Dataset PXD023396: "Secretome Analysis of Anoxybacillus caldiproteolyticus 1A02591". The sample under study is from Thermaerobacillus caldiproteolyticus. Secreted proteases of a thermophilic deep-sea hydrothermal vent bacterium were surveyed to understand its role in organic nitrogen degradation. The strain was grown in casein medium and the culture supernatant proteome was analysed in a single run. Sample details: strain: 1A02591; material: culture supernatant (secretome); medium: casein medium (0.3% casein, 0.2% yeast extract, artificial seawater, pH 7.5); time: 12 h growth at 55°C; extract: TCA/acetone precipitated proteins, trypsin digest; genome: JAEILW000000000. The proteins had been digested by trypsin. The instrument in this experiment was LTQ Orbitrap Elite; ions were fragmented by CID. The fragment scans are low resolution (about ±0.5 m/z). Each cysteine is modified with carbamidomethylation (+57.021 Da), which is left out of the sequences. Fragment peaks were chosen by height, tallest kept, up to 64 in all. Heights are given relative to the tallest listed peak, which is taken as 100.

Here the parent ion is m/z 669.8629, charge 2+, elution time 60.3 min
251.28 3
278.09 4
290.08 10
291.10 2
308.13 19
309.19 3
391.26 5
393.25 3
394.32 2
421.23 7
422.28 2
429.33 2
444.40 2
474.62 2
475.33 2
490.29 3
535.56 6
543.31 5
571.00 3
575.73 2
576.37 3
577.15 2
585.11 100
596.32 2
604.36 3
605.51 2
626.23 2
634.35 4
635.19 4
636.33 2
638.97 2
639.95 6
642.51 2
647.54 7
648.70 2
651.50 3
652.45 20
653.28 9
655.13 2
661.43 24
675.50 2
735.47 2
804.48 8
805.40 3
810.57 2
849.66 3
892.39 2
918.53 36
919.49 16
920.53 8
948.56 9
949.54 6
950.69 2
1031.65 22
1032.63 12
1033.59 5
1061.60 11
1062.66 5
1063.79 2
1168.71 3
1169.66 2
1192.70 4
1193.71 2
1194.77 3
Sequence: AVHLNEANVLMK (high, 99%)
Modifications: none
Elemental formula: C58H99N17O17S
Calculated mass: 1337.7126 Da
Mass error: -1.0 ppm
Taxon: Thermaerobacillus caldiproteolyticus
Stretches of unproven order: none
What each peak is:
251.28 3 ?
278.09 4 y2
290.08 10 b3-H2O
291.10 2 ?
308.13 19 b3
309.19 3 ?
391.26 5 y3
393.25 3 a4
394.32 2 ?
421.23 7 b4
422.28 2 b4+i
429.33 2 ?
444.40 2 ?
474.62 2 ?
475.33 2 ?
490.29 3 y4
535.56 6 ?
543.31 5 ?
571.00 3 ?
575.73 2 ?
576.37 3 ?
577.15 2 ?
585.11 100 y10²⁺
596.32 2 ?
604.36 3 y5
605.51 2 y5+i
626.23 2 ?
634.35 4 y11²⁺
635.19 4 ?
636.33 2 ?
638.97 2 ?
639.95 6 ?
642.51 2 ?
647.54 7 ?
648.70 2 ?
651.50 3 ?
652.45 20 ?
653.28 9 ?
655.13 2 ?
661.43 24 ?
675.50 2 y6
735.47 2 b7
804.48 8 y7
805.40 3 y7+i
810.57 2 ?
849.66 3 ?
892.39 2 ?
918.53 36 y8
919.49 16 y8+i
920.53 8 ?
948.56 9 b9
949.54 6 b9+i
950.69 2 ?
1031.65 22 y9
1032.63 12 y9+i
1033.59 5 ?
1061.60 11 b10
1062.66 5 b10+i
1063.79 2 ?
1168.71 3 y10
1169.66 2 y10+i
1192.70 4 b11
1193.71 2 b11+i
1194.77 3 ?